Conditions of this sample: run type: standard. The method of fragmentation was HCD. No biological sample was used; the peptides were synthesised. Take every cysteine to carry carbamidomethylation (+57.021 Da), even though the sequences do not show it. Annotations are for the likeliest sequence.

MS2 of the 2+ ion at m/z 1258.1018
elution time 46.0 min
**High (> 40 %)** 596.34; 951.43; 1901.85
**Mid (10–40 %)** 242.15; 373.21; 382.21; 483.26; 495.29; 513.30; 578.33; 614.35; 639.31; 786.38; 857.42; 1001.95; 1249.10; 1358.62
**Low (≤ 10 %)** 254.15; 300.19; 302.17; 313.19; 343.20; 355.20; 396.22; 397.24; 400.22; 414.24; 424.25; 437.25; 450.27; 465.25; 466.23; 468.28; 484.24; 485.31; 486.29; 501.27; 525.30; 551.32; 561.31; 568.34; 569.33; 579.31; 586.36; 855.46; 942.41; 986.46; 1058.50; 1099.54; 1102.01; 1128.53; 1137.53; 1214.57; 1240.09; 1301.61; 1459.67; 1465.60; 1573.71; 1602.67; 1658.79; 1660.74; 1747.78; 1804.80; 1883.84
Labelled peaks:
| m/z | ion |
|---|---|
| 300.19 | y3+ +PAI |
| 437.25 | y4+ +H |
| 639.31 | y6+ +SD |
| 786.38 | y7+ +F |
| 857.42 | y8+ +A |
| 986.46 | y9+ +E |
| 1099.54 | y10+ +L |
| 1214.57 | y11+ +D |
| 1358.62 | y13+ +GS |
| 1459.67 | y14+ +T |
| 1573.71 | y15+ +N |
| 1660.74 | y16+ +S |
| 1747.78 | y17+ +S |
| 1804.80 | y18+ +G |
| 1901.85 | y19+ +P |
| 951.43 | y19++ |
| 1001.95 | y20++ +T |
| 1058.50 | y21++ +L |
| 1102.01 | y22++ +S |
| 1137.53 | y23++ +A |
| 242.15 | b2+ +LQ |
| 313.19 | b3+ +A |
| 400.22 | b4+ +S |
| 513.30 | b5+ +L |
| 614.35 | b6+ +T |
| 855.46 | b9+ +PGS |
| 1658.79 | b17+ |
| 1883.84 | y19-H2O+ |
| 1128.53 | y23-H2O++ |
| 382.21 | b4-H2O+ |
| 495.29 | b5-H2O+ |
| 596.34 | b6-H2O+ |
| 485.31 | a5+ |
| 586.36 | a6+ |
| 1249.10 | prec-H2O++ |
| 302.17 | int SLT |
| 373.21 | int ASLT |
Top candidate: LQASLTPGSSNTGSDLEAFSDHPAI
Probability: 99%
Also possible: none in contention
Cleavages seen: 19 of 24